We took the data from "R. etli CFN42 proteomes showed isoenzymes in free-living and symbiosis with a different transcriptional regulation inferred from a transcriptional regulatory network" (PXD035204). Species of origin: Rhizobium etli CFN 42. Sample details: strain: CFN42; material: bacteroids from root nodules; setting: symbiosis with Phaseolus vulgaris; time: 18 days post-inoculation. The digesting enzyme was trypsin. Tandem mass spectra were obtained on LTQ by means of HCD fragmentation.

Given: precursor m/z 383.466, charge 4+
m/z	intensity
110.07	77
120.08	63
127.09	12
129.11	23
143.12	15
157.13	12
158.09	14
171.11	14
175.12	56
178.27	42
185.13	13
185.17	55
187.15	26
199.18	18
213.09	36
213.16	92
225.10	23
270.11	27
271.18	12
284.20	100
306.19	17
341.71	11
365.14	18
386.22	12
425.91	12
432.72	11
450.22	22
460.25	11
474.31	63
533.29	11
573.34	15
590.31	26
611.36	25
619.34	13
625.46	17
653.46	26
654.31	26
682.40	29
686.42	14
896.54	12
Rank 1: APSHELTIAHSVLR
Chance of being right: 90%
Close rivals: none found
Cleavages seen: 6 of 13
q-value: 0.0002
Neutral mass: 1529.835 Da
Order not fixed by the main ion series: A1-S3, H4-L6, T7-I8, S11-L13
Annotation: 110.07 immonium H; 158.09 y1-NH3; 175.12 y1; 271.18 y2-NH3; 306.19 y5++; 341.71 y6++; 425.91 y11+++; 474.31 y4; 611.36 y5; 682.40 y6; 896.54 y8